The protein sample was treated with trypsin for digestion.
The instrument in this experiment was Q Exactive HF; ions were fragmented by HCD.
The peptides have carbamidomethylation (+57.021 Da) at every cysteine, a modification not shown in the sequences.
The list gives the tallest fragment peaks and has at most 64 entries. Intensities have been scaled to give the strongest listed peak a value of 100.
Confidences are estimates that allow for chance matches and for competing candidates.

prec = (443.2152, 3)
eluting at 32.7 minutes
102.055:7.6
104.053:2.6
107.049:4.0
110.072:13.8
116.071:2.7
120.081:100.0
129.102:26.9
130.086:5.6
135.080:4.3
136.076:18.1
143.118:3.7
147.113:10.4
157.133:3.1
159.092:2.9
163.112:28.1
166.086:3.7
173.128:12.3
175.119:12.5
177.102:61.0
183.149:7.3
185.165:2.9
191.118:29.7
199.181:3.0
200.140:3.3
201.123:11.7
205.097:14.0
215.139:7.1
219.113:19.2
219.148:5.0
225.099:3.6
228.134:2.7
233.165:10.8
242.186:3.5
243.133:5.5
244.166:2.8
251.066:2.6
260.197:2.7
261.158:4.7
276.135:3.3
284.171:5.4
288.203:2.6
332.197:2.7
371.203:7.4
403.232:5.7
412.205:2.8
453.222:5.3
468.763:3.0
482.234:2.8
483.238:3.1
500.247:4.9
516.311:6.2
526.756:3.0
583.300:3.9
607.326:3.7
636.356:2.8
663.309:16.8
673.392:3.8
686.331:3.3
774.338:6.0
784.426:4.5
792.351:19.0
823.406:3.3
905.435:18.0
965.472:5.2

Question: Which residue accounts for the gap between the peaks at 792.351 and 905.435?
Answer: The match is leucine or isoleucine (L/I): gap 113.084, residue mass 113.084.

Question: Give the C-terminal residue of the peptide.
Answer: The residue is lysine (K).

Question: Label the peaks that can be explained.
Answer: 147.11 -> y1, 284.17 -> y2, 371.20 -> y3, 500.25 -> y4, 663.31 -> y5, 792.35 -> y6, 905.44 -> y7, 453.22 -> y7++, 526.76 -> y8++, 205.10 -> b2, 276.14 -> b3, 129.10 -> y1-H2O, 130.09 -> y1-NH3, 482.23 -> y4-H2O, 774.34 -> y6-H2O, 177.10 -> a2, 191.12 -> internal-FA-CO, 215.14 -> internal-LE-CO, 219.11 -> internal-FA, 225.10 -> internal-SH, 233.17 -> internal-FL-CO, 243.13 -> internal-LE, 261.16 -> internal-FL, 332.20 -> internal-AFL, 102.06 -> Imm-E, 110.07 -> Imm-H, 120.08 -> Imm-F, 136.08 -> Imm-Y

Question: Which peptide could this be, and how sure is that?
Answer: GFAFLEYESHK (near certain, 99%)

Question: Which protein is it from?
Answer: RRM domain-containing protein (pdam_00018920, A0A3M6TC05, Pocillopora damicornis), residues 271 to 281; number of other genes with the same peptide: 1.

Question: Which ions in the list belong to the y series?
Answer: y1, y2, y3, y4, y5, y6, y7 and y8.

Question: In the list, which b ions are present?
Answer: b2 and b3.

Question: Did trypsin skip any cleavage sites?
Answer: No, none.